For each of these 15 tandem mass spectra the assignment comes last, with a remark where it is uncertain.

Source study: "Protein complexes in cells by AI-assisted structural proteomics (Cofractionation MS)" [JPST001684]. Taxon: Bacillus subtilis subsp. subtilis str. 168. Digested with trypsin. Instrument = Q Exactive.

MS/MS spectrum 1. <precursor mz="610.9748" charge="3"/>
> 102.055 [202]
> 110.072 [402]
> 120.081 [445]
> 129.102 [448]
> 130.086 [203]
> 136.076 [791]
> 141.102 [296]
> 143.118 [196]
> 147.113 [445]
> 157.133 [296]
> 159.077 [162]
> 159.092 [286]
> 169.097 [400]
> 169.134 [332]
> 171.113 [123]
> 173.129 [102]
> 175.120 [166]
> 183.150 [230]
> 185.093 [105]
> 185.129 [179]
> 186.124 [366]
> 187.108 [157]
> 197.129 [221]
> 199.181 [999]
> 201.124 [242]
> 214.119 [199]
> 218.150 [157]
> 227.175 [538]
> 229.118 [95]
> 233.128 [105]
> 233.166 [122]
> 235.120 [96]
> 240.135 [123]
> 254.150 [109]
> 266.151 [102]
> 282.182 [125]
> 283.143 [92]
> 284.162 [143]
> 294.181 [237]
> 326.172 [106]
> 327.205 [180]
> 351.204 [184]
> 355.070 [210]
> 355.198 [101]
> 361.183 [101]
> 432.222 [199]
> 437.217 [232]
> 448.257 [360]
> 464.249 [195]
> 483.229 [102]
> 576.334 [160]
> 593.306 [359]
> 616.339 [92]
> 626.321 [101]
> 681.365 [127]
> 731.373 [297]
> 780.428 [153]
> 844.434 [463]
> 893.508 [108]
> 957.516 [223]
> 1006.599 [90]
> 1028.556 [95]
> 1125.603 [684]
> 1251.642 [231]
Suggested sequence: IIATMNEDPIDAIAGER selected as M+2
ID confidence: 55%
Not ruled out: IIATMN(deam)EDPIDAIAGER selected as M+1 (prob. 10%)
A deamidated peptide is hard to tell from a heavier isotope of the unmodified one.
Annotated peaks (best match): 199.181: a2 | 227.175: b2 | 731.373: y7 | 102.055: immonium E | 432.222: y4 | 175.120: y1 | 361.183: y3 | 616.339: y6

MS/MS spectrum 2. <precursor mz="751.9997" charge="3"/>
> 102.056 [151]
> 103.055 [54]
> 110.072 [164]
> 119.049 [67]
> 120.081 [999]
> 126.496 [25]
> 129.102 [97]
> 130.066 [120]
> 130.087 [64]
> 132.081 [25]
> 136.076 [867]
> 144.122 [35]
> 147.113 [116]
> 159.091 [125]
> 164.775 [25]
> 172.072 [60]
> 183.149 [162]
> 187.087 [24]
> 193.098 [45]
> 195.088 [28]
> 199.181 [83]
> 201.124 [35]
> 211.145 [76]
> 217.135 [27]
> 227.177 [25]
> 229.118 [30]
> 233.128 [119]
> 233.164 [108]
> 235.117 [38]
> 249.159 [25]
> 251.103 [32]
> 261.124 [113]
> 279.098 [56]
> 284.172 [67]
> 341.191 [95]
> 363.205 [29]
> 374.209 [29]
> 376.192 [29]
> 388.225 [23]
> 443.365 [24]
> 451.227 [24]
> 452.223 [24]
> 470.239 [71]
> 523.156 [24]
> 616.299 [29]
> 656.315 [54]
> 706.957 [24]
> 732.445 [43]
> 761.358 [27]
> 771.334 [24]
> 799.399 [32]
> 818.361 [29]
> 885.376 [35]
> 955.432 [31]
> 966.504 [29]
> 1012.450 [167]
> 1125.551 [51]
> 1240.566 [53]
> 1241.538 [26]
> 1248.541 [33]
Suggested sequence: YPIISIEDGLDENDWEGHK, carrying an aluminium ion in place of three protons (+23.958 Da) at an undetermined site
ID confidence: 90%
Annotated peaks: 136.076: immonium Y | 1012.450: b9 | 110.072: immonium H | 183.149: int. PI-CO | 102.056: immonium E | 159.091: immonium W | 233.128: a2 | 147.113: y1 | 261.124: b2 | 129.102: y1-H2O | 341.191: y3 | 199.181: int. II-CO | 211.145: int. PI | 470.239: y4 | 284.172: y2 | 130.087: y1-NH3 | 656.315: y5 | 1240.566: b11 | 1125.551: b10 | 885.376: y7 | 201.124: int. IS | 955.432: b8 | 229.118: int. LD | 374.209: b3 | 195.088: int. GH | 227.177: int. II | 771.334: y6 | 452.223: y4-H2O

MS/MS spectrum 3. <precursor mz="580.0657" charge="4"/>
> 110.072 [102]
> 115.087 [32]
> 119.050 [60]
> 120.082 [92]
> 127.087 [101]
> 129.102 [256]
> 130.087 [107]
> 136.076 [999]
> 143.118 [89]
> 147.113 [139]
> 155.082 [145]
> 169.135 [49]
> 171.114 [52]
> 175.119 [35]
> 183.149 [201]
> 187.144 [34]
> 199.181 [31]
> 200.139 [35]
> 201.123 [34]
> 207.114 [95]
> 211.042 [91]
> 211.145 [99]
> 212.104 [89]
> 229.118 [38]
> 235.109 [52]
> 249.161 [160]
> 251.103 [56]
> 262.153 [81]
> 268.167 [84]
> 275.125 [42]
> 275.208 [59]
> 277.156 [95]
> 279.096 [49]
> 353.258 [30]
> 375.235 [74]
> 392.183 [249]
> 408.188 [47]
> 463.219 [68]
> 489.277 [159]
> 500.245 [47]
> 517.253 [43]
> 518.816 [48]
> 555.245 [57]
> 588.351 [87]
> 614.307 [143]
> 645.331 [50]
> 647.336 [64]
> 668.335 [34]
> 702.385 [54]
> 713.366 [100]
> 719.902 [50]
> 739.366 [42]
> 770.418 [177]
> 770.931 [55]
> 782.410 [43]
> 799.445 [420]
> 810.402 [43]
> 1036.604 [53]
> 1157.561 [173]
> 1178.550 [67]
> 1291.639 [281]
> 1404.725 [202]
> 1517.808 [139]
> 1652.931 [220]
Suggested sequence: IGINLEGHGREDIIPNVNISR selected as M+1
ID confidence: 98%
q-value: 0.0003 | Order taken from the database: I1-G2, I3-D12
Annotated peaks: 799.445: y7 | 1291.639: b12 | 1404.725: b13 | 489.277: y4 | 1517.808: b14 | 110.072: immonium H | 143.118: a2 | 588.351: y5 | 262.153: y2 | 375.235: y3 | 702.385: y6 | 171.114: b2 | 782.410: y7-NH3 | 175.119: y1

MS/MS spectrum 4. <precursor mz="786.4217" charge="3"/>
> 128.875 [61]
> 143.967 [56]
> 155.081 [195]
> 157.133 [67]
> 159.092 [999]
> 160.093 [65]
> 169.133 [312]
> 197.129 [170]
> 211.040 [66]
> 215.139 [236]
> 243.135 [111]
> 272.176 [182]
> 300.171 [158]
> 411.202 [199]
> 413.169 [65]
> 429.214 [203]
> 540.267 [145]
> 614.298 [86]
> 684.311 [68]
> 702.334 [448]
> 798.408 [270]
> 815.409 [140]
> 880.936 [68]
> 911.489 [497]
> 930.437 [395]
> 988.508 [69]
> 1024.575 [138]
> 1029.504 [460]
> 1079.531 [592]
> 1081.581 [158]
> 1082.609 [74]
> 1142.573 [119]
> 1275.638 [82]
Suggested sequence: NRDIDLALLGPVPTNFSDITGK selected as M+1
ID confidence: 90%
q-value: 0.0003 | Order taken from the database: N1-A7, P11-V12, P13-K22
Annotated peaks: 1079.531: y10 | 911.489: b8 | 798.408: b7 | 1081.581: b10 | 540.267: y10 2+ | 1024.575: b9 | 1275.638: y12

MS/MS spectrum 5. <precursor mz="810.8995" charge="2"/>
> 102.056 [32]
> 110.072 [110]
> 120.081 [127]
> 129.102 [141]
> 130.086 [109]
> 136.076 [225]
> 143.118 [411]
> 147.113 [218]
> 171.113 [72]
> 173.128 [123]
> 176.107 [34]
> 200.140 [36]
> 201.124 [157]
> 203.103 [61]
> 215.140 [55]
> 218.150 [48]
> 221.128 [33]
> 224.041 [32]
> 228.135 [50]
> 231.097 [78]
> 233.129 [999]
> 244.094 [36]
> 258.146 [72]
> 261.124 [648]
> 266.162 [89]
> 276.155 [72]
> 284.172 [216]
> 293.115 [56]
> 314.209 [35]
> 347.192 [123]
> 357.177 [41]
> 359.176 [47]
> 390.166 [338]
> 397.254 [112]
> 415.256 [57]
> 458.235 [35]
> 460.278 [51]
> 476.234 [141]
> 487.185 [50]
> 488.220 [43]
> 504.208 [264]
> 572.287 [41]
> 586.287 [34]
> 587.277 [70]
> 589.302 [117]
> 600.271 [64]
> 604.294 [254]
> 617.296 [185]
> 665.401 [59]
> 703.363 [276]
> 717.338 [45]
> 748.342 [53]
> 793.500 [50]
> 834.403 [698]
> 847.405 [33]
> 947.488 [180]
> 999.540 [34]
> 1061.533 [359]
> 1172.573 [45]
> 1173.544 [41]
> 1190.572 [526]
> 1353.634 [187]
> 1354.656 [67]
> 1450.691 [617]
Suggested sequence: GIPYENIMVQEAEK
ID confidence: 99%
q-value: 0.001 | Peptide ends: one end was not made by the enzyme | Order taken from the database: G1-I2
Annotated peaks: 233.129: int. PY-CO | 834.403: y7 | 261.124: int. PY | 1450.691: y12 | 1190.572: y10 | 143.118: a2 | 1061.533: y9 | 390.166: int. PYE | 703.363: y6 | 504.208: int. PYEN | 604.294: y5 | 136.076: immonium Y | 147.113: y1 | 1353.634: y11 | 617.296: int. PYENI | 947.488: y8 | 476.234: y4 | 129.102: y1-H2O | 347.192: y3 | 130.086: y1-NH3 | 258.146: y2-H2O | 276.155: y2 | 171.113: b2 | 293.115: int. YE | 228.135: int. NI | 359.176: int. NIM | 1172.573: y10-H2O | 717.338: y12-NH3 2+ | 488.220: int. ENIM | 357.177: int. ENI | 1173.544: y10-NH3 | 244.094: int. EN | 200.140: int. NI-CO | 586.287: y5-H2O | 102.056: immonium E

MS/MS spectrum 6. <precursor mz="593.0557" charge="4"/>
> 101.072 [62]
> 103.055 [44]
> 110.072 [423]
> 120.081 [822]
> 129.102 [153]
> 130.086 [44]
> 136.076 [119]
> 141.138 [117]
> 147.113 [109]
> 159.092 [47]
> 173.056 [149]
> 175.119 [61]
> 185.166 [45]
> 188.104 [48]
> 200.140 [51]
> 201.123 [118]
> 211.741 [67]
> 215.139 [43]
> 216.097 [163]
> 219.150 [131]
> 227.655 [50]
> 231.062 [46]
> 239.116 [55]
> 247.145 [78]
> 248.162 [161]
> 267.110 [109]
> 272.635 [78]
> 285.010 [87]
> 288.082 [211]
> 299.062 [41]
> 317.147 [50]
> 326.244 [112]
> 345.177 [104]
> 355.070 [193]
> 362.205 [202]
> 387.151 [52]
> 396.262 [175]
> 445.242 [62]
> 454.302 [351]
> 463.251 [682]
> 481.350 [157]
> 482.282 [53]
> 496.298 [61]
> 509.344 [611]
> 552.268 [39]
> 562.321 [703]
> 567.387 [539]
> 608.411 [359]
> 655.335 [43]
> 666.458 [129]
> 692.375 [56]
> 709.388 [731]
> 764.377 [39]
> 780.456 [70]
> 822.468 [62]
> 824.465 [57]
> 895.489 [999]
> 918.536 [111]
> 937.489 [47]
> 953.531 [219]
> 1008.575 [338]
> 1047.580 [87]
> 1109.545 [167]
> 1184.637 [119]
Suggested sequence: not identified

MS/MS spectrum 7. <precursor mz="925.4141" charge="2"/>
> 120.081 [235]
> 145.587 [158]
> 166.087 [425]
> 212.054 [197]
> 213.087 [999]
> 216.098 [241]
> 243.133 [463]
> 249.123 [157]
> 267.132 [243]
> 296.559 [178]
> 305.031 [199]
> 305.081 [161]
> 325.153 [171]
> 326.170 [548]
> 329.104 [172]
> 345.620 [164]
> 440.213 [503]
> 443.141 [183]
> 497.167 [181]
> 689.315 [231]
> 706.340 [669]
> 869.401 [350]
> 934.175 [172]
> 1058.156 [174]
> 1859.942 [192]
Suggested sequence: IEESDMYLYPDLNTF
ID confidence: 90%
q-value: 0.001 | Peptide ends: one end was not made by the enzyme | Order taken from the database: I1-E2, E3-L8, P10-N13
Annotated peaks: 706.340: y6 | 326.170: int. PDL | 440.213: int. YLY | 243.133: b2 | 166.087: y1 | 869.401: y7 | 267.132: y2 | 120.081: immonium F | 689.315: y6-NH3 | 497.167: int. SDMY | 249.123: y2-H2O

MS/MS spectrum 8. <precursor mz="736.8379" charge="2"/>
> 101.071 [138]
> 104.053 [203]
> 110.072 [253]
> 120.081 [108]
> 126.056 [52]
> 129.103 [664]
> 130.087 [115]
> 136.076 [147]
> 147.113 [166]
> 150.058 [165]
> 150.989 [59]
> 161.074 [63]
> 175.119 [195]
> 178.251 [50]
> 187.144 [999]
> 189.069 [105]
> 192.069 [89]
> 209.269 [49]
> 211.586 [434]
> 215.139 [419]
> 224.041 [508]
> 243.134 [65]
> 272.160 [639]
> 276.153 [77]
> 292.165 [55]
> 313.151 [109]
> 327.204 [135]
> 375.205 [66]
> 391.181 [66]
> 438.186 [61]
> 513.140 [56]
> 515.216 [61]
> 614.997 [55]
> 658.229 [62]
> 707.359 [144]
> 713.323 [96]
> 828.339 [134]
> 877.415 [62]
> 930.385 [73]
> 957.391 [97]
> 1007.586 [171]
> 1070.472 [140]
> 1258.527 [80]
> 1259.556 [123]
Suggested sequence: TLGMIEN(deam)NHADEK
ID confidence: 90%
Not ruled out: TLGMIENN(deam)HADEK (prob. 5%)
The site of the modification is ambiguous.
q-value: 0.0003 | Order taken from the database: T1-L2, N8-A10
Annotated peaks (best match): 187.144: a2 | 129.103: y1-H2O | 272.160: b3 | 215.139: b2 | 110.072: immonium H | 104.053: immonium M | 147.113: y1 | 1070.472: y9 | 828.339: y7 | 130.087: y1-NH3 | 189.069: int. GM | 957.391: y8 | 713.323: y6 | 1258.527: y11 | 276.153: y2 | 391.181: y3 | 243.134: int. IE | 161.074: int. GM-CO

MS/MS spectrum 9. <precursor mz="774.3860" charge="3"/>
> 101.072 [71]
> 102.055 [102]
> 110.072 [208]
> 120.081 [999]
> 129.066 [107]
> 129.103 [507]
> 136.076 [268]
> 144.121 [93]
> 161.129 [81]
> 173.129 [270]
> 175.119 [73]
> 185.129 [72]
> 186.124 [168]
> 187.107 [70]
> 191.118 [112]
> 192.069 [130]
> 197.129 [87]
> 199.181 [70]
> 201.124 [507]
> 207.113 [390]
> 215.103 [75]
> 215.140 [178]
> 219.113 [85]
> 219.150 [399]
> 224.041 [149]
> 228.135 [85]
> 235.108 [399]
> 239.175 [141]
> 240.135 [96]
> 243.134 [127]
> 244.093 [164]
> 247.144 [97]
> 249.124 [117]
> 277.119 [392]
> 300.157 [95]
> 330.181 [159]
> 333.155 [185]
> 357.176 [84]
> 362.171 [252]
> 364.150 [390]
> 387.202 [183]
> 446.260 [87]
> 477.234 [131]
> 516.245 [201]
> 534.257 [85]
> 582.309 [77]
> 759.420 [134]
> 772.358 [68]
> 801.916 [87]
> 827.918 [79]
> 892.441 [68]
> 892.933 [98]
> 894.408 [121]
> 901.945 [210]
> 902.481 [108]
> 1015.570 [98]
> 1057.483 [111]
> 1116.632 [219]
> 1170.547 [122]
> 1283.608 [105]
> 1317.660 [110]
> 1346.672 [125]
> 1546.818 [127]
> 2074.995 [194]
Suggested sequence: no confident match

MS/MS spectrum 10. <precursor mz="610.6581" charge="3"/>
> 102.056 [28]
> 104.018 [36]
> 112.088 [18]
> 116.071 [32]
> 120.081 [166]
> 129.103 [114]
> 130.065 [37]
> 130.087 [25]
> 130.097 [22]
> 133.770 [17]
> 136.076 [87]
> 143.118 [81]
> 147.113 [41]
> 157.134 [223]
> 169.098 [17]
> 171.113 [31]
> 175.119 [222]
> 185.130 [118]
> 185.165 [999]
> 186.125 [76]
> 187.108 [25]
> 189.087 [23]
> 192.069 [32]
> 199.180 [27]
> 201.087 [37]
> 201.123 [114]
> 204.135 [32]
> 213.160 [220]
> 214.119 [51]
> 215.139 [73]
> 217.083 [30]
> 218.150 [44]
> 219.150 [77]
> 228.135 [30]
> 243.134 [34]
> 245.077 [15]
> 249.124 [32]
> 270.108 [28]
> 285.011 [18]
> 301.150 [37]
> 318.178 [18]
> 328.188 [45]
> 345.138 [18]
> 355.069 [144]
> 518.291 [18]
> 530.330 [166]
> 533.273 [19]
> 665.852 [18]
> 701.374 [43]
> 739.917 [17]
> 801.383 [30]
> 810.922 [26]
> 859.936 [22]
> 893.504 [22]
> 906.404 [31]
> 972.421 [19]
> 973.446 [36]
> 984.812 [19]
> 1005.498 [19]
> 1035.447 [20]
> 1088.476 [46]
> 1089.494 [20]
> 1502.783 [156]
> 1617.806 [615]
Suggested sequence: LVDTAGIRETEDIVE(me)R
ID confidence: 40%
Annotated peaks: 185.165: a2 | 1617.806: y14 | 175.119: y1 | 213.160: b2 | 530.330: y4 | 1502.783: y13 | 143.118: int. GI-CO | 215.139: int. VE(me)-CO | 328.188: b3 | 701.374: y12 2+ | 301.150: y2-NH3 | 243.134: int. VE(me) | 171.113: int. GI | 217.083: int. DT | 102.056: immonium E | 189.087: int. DT-CO | 345.138: int. DTAG | 112.088: immonium R-NH3 | 665.852: y11 2+ | 318.178: y2 | 245.077: int. ED

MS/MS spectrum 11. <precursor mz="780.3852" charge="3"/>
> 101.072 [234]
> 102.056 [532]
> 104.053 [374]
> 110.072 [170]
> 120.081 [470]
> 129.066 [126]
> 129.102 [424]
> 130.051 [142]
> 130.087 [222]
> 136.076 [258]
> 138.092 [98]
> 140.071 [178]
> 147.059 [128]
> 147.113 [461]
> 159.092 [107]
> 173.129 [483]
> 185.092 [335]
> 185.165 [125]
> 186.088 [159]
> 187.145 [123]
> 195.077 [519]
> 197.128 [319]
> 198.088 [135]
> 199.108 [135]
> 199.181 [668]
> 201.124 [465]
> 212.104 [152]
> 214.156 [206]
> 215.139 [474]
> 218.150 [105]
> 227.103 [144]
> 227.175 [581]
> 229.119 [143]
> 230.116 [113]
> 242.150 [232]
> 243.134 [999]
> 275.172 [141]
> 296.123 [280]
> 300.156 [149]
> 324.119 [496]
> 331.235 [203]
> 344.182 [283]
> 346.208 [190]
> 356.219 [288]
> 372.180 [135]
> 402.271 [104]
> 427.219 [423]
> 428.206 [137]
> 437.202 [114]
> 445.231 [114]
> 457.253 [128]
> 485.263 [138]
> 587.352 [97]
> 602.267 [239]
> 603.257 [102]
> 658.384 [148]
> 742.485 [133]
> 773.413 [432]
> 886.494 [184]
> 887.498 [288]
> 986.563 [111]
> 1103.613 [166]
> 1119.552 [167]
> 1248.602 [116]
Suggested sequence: IIMC[+71.0371]SAMGQQSMVIDAIQAGAK selected as M+2
ID confidence: 80%
Not ruled out: IIMC[+71.0371]SAMGQQ[+0.9840]SMVIDAIQAGAK selected as M+1 (prob. 5%)
A deamidated peptide is hard to tell from a heavier isotope of the unmodified one.
Annotated peaks (best match): 199.181: a2 | 227.175: b2 | 201.124: y2-NH3 | 147.113: y1 | 773.413: y8 | 129.102: y1-H2O | 104.053: immonium M | 887.498: y9 isotope | 101.072: immonium Q | 130.087: y1-NH3 | 346.208: y4 | 886.494: y9 | 300.156: int. IDA | 658.384: y7 | 275.172: y3 | 218.150: y2 | 138.092: y3 2+ | 587.352: y6

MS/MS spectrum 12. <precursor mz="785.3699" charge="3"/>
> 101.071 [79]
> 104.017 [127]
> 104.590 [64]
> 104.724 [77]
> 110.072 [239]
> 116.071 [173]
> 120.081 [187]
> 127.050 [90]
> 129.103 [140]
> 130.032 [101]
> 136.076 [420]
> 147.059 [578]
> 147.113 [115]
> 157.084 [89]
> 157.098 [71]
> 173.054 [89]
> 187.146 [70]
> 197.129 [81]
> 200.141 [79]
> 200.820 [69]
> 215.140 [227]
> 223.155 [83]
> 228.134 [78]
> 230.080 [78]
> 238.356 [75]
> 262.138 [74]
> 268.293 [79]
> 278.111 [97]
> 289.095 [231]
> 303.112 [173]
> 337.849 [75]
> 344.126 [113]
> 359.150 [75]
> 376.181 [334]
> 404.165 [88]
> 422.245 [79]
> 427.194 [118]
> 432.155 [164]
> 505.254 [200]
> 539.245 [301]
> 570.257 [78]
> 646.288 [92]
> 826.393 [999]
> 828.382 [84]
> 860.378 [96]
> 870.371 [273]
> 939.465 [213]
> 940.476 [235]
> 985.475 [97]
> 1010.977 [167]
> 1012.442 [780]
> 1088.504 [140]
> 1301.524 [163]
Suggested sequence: RGGAYYSDAAC[+71.0371]NLISSIYNDK selected as M+2
ID confidence: 80%
Not ruled out: RGGAYYSDAAC[+71.0371]N[+0.9840]LISSIYNDK selected as M+1 (prob. 10%)
A deamidated peptide is hard to tell from a heavier isotope of the unmodified one.
Annotated peaks (best match): 826.393: y7 | 1012.442: b10 | 136.076: immonium Y | 376.181: y3 | 539.245: y4 | 870.371: b8 | 940.476: y8 isotope | 289.095: int. C[+71.0371]N | 939.465: y8 | 505.254: b5 | 432.155: int. DAAC[+71.0371] | 129.103: y1-H2O | 147.113: y1 | 278.111: int. YN | 200.141: int. NL-CO | 228.134: int. NL | 359.150: y3-NH3 | 262.138: y2

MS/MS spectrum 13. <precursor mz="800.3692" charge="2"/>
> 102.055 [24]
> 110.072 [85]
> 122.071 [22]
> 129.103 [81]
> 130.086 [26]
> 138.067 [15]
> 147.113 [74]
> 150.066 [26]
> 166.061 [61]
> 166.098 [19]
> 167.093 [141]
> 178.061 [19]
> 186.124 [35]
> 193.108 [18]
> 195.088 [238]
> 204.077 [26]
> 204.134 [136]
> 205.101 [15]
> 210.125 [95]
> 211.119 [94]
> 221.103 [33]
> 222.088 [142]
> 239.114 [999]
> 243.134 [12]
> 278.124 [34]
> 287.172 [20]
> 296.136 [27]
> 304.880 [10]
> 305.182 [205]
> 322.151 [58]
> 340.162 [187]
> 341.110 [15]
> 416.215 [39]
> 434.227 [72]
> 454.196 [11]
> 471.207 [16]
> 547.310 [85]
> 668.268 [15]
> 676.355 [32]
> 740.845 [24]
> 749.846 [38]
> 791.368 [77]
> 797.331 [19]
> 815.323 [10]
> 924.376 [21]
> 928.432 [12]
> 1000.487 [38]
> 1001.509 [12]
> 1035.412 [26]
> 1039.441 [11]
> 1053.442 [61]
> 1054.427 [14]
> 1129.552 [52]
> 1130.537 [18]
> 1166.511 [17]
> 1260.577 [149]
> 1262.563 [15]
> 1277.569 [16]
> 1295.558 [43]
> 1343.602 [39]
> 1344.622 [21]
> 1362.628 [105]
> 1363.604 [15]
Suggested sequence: THTMEN(-nh3)GGIELETGK
ID confidence: 70%
Annotated peaks: 239.114: b2 | 305.182: y3 | 340.162: b3 | 1260.577: y12 | 204.134: y2 | 211.119: a2 | 110.072: immonium H | 547.310: y5 | 129.103: y1-H2O | 791.368: precursor-H2O 2+ | 147.113: y1 | 434.227: y4 | 1053.442: b10 | 322.151: b3-H2O | 1129.552: y11 | 1295.558: b12 | 416.215: y4-H2O | 1343.602: y13-H2O | 1000.487: y10 | 749.846: y14 2+ | 186.124: y2-H2O | 221.103: b2-H2O | 676.355: y6 | 130.086: y1-NH3 | 1035.412: b10-H2O | 740.845: y14-H2O 2+ | 102.055: immonium E | 924.376: b9 | 1344.622: y13-NH3 | 287.172: y3-H2O | 1166.511: b11 | 471.207: b4 | 1277.569: b12-H2O | 341.110: int. EN(-nh3)GG | 243.134: int. IE

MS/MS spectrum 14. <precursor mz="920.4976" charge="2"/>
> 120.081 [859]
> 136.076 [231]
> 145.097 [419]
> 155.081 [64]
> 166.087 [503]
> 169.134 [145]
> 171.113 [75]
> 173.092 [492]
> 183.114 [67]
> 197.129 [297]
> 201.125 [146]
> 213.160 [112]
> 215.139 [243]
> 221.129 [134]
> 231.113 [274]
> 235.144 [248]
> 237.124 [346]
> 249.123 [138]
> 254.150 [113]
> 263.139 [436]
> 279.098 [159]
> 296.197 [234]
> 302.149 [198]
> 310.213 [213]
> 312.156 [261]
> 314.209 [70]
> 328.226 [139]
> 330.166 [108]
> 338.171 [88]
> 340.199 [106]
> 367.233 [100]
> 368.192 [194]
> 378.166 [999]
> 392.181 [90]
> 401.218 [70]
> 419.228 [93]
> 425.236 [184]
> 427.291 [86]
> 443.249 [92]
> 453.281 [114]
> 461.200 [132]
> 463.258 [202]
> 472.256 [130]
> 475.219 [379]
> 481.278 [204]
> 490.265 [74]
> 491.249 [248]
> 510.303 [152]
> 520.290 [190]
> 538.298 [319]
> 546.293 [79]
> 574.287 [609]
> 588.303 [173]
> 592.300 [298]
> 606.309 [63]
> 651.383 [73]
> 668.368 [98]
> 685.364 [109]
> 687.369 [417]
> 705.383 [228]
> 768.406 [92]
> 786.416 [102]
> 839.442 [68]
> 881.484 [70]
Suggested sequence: VYDITIIGGGPVGLFTAF
ID confidence: 90%
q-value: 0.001 | Peptide ends: one end was not made by the enzyme | Order taken from the database: V1-Y2, I7-F15
Annotated peaks: 378.166: b3 | 120.081: immonium F | 574.287: b5-H2O | 166.087: y1 | 173.092: int. TA | 263.139: b2 | 145.097: int. TA-CO | 687.369: b6-H2O | 237.124: y2 | 592.300: b5 | 197.129: int. PV | 231.113: int. FT-H2O | 312.156: int. DIT-H2O | 235.144: a2 | 491.249: b4 | 215.139: int. IT | 136.076: immonium Y | 705.383: b6 | 310.213: int. ITI-H2O | 463.258: a4 | 279.098: int. YD | 169.134: int. PV-CO | 328.226: int. ITI | 249.123: int. FT | 221.129: int. FT-CO | 254.150: int. GPV | 330.166: int. DIT | 367.233: int. PVGL | 419.228: int. GLFT | 443.249: int. DITI | 392.181: int. YDI | 338.171: y3 | 171.113: int. IG | 155.081: int. GP

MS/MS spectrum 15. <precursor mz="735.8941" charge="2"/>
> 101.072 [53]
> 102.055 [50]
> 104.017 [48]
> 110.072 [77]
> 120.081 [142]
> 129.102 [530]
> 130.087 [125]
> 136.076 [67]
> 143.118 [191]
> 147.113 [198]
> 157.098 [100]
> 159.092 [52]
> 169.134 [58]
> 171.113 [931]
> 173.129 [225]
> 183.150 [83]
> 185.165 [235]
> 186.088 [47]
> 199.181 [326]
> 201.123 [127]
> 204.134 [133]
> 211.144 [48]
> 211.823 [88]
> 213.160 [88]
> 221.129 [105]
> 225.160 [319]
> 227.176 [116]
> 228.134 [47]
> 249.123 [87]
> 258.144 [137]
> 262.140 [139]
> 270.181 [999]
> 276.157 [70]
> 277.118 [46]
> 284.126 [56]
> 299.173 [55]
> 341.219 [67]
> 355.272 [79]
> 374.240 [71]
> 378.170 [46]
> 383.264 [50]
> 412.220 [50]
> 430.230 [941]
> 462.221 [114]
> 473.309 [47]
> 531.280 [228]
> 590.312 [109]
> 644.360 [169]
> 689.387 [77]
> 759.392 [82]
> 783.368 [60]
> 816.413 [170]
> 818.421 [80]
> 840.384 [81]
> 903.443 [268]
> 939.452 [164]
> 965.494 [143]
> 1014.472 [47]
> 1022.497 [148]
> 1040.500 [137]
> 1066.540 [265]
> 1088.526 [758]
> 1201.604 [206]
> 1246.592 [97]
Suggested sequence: VAVIGQSGN(deam)LTPADK
ID confidence: 99%
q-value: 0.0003 | Order taken from the database: V1-A2, G5-Q6, P12-A13
Annotated peaks: 270.181: b3 | 430.230: y4 | 171.113: b2 | 1088.526: y11 | 129.102: y1-H2O | 903.443: y9 | 185.165: int. VI-CO | 531.280: y5 | 1201.604: y12 | 147.113: y1 | 143.118: a2 | 816.413: y8 | 644.360: y6 | 262.140: y2 | 130.087: y1-NH3 | 213.160: int. VI | 759.392: y7 | 355.272: a4 | 341.219: int. AVIG | 284.126: int. PAD | 299.173: int. IGQ | 101.072: immonium Q | 383.264: b4 | 412.220: y4-H2O | 1014.472: y10-NH3 | 186.088: int. GQ